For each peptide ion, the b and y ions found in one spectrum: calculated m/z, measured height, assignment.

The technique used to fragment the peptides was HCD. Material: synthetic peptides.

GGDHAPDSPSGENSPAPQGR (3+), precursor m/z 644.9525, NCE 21
175.119 8 y(1)
229.130 124 y(4)²⁺
232.140 47 y(2)
313.174 404 y(6)²⁺
356.690 85 y(7)²⁺
360.199 11 y(3)
369.146 6 b(8)²⁺
413.712 64 y(8)²⁺
417.672 17 b(9)²⁺
457.252 245 y(4)
461.188 45 b(10)²⁺
478.233 13 y(9)²⁺
489.699 34 b(11)²⁺
506.744 52 y(10)²⁺
528.289 67 y(5)
554.221 211 b(12)²⁺
598.786 134 y(12)²⁺
611.242 259 b(13)²⁺
625.342 999 y(6)
654.758 952 b(14)²⁺
703.284 25 b(15)²⁺
712.374 145 y(7)
737.285 148 b(8)
738.803 102 b(16)²⁺
826.417 96 y(8)
834.338 8 b(9)
851.359 23 b(18)²⁺
879.869 4 b(19)²⁺
921.370 52 b(10)
955.459 6 y(9)
978.391 25 b(11)
1012.481 16 y(10)
1099.513 5 y(11)
1107.434 62 b(12)
1221.477 28 b(13)
1308.509 68 b(14)
1476.599 15 b(16)

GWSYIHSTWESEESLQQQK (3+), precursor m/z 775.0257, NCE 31
147.113 424 y(1)
244.108 828 b(2)
275.171 250 y(2)
331.140 133 b(3)
403.230 310 y(3)
494.203 41 b(4)
495.249 47 y(8)²⁺
531.289 479 y(4)
559.756 36 b(9)²⁺
603.286 39 y(10)²⁺
607.287 59 b(5)
624.278 40 b(10)²⁺
644.373 430 y(5)
667.794 51 b(11)²⁺
731.405 999 y(6)
744.346 202 b(6)
831.378 122 b(7)
858.895 155 y(14)²⁺
860.447 726 y(7)
915.437 116 y(15)²⁺
932.426 189 b(8)
989.490 258 y(8)
996.969 42 y(16)²⁺
1040.484 154 y(17)²⁺
1076.522 463 y(9)
1118.505 197 b(9)
1205.564 104 y(10)
1247.548 189 b(10)
1334.580 54 b(11)
1391.644 63 y(11)
1463.623 40 b(12)
1492.691 65 y(12)
1579.724 77 y(13)

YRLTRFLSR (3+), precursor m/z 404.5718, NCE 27
175.119 283 y(1)
188.121 22 y(3)²⁺
261.655 84 y(4)²⁺
262.151 388 y(2)
267.655 14 b(4)²⁺
320.172 144 b(2)
339.706 68 y(5)²⁺
345.706 547 b(5)²⁺
375.235 400 y(3)
390.230 513 y(6)²⁺
419.240 67 b(6)²⁺
433.256 81 b(3)
446.772 999 y(7)²⁺
475.782 158 b(7)²⁺
519.298 292 b(8)²⁺
522.303 476 y(4)
534.303 81 b(4)

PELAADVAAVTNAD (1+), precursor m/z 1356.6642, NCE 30
227.103 284 b(2)
340.187 494 b(3)
411.224 459 b(4)
482.261 341 b(5)
597.288 999 b(6)
696.356 362 b(7)
767.393 743 b(8)
838.430 614 b(9)
937.499 165 b(10)
1038.547 94 b(11)

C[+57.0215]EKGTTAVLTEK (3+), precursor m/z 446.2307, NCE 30
147.113 471 y(1)
245.647 34 y(4)²⁺
276.155 267 y(2)
290.081 80 b(2)
295.181 33 y(5)²⁺
339.150 32 b(6)²⁺
374.668 40 b(7)²⁺
377.203 732 y(3)
475.197 36 b(4)
490.287 999 y(4)
576.245 62 b(5)
589.356 619 y(5)
660.393 365 y(6)
677.292 162 b(6)
748.329 396 b(7)
761.440 35 y(7)
847.398 76 b(8)

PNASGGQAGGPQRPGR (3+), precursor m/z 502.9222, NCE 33
175.119 66 y(1)
212.103 319 b(2)
283.140 118 b(3)
329.193 84 y(3)
370.172 14 b(4)
384.217 8 y(7)²⁺
412.728 46 y(8)²⁺
448.246 94 y(9)²⁺
512.276 36 y(10)²⁺
540.786 123 y(11)²⁺
569.297 501 y(12)²⁺
612.274 11 b(7)
612.813 620 y(13)²⁺
648.332 886 y(14)²⁺
705.353 999 y(15)²⁺

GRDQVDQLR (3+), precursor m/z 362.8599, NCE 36
175.119 728 y(1)
214.130 167 b(2)
288.203 358 y(2)
329.157 999 b(3)
416.262 823 y(3)
457.215 993 b(4)
531.289 856 y(4)
556.284 40 b(5)
630.357 49 y(5)
671.311 57 b(6)

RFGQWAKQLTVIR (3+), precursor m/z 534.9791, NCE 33
175.119 277 y(1)
244.663 23 y(4)²⁺
245.132 25 b(4)²⁺
288.203 118 y(2)
304.177 19 b(2)
338.172 63 b(5)²⁺
361.198 35 b(3)
365.235 22 y(6)²⁺
373.690 16 b(6)²⁺
387.271 135 y(3)
429.282 181 y(7)²⁺
437.738 14 b(7)²⁺
464.801 30 y(8)²⁺
488.319 625 y(4)
489.257 445 b(4)
501.767 410 b(8)²⁺
557.840 24 y(9)²⁺
601.403 841 y(5)
608.833 13 b(10)²⁺
658.367 89 b(11)²⁺
675.336 373 b(5)
714.909 13 b(12)²⁺
723.914 30 y(12)²⁺
729.462 999 y(6)
746.373 767 b(6)
857.557 301 y(7)
874.468 349 b(7)
928.594 83 y(8)
1002.527 22 b(8)

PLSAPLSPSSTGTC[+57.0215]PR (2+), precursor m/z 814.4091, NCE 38
175.119 613 y(1)
211.144 831 b(2)
272.172 377 y(2)
298.176 745 b(3)
369.213 255 b(4)
590.271 143 y(5)
691.319 138 y(6)
962.436 486 y(9)
1049.468 386 y(10)
1259.605 999 y(12)
1417.674 152 y(14)

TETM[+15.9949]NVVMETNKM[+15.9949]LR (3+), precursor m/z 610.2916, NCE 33
175.119 937 y(1)
231.098 999 b(2)
389.716 394 y(6)²⁺
454.237 136 y(7)²⁺
519.757 599 y(8)²⁺
569.291 908 y(9)²⁺
675.847 714 y(11)²⁺
778.424 476 y(6)
799.889 162 y(13)²⁺
907.467 667 y(7)
1038.507 804 y(8)
1137.575 466 y(9)

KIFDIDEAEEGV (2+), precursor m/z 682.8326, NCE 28
118.086 470 y(1)
175.108 939 y(2)
242.186 66 b(2)
304.150 233 y(3)
389.255 552 b(3)
466.740 58 b(8)²⁺
504.282 88 b(4)
531.261 51 b(9)²⁺
595.782 51 b(10)²⁺
617.366 377 b(5)
732.393 271 b(6)
748.300 55 y(7)
861.435 419 b(7)
932.472 715 b(8)
1061.515 999 b(9)
1190.558 690 b(10)
1247.579 310 b(11)

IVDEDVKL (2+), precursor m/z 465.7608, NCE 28
132.102 24 y(1)
213.160 285 b(2)
260.197 304 y(2)
328.187 42 b(3)
359.265 146 y(3)
409.219 12 y(7)²⁺
457.229 4 b(4)
474.292 49 y(4)
572.256 43 b(5)
603.335 96 y(5)
671.325 5 b(6)
718.362 999 y(6)
799.420 20 b(7)
817.430 435 y(7)

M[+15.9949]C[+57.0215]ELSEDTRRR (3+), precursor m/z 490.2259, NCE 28
175.119 104 y(1)
294.688 695 y(4)²⁺
308.073 186 b(2)
331.220 6 y(2)
352.202 83 y(5)²⁺
416.723 52 y(6)²⁺
437.116 124 b(3)
460.239 442 y(7)²⁺
516.781 742 y(8)²⁺
550.200 44 b(4)
581.302 999 y(9)²⁺
637.232 8 b(5)
647.779 50 b(10)²⁺
661.318 474 y(10)²⁺
766.275 6 b(6)
881.302 40 b(7)

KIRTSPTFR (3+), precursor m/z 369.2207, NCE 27
175.119 81 y(1)
250.171 4 b(4)²⁺
260.648 124 y(4)²⁺
293.687 10 b(5)²⁺
322.187 86 y(2)
342.214 10 b(6)²⁺
392.737 6 b(7)²⁺
423.235 141 y(3)
432.738 130 y(7)²⁺
489.280 999 y(8)²⁺
520.288 177 y(4)
586.367 12 b(5)
607.320 24 y(5)
708.367 31 y(6)